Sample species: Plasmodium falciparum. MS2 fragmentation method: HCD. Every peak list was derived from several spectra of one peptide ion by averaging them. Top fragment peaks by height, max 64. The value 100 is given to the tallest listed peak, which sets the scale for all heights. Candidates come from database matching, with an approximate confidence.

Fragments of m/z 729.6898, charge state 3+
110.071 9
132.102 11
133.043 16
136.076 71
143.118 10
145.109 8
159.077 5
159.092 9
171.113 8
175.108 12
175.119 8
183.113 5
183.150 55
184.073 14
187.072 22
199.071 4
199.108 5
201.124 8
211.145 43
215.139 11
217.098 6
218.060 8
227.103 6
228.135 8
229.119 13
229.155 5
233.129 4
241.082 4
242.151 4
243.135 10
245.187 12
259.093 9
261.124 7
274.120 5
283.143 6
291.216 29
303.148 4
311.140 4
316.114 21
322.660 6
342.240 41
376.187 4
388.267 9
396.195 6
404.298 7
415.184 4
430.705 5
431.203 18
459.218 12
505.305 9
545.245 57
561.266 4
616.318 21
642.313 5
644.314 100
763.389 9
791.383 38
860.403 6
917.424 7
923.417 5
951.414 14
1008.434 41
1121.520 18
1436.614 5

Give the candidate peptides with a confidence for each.
[iTRAQ4plex]-NGDNVFC[Carbamidomethyl]GIGEEVFYPIL - 99%

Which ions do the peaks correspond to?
{"y1": 132.102, "y2": 245.187, "y3": 342.240, "y4": 505.305, "b3": 431.203, "b4": 545.245, "b5": 644.314, "b6": 791.383, "b7": 951.414, "b8": 1008.434, "b9": 1121.520, "a5": 616.318, "a6": 763.389, "a7": 923.417, "int. GI-CO": 143.118, "int. GE-CO": 159.077, "int. GI": 171.113, "int. PI-CO": 183.150, "int. GE": 187.072, "int. EV-CO": 201.124, "int. PI": 211.145, "int. C[Carbamidomethyl]G": 218.060, "int. GIG": 228.135, "int. EV": 229.119, "int. YP-CO": 233.129, "int. EE-H2O": 241.082, "int. EE": 259.093, "int. YP": 261.124, "int. FY-CO": 283.143, "int. FY": 311.140, "int. GEE": 316.114, "int. EVF": 376.187, "int. GEEV": 415.184, "immonium C(cam)": 133.043, "immonium Y": 136.076, "tag ion": 145.109}

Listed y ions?
y1, y2, y3 and y4.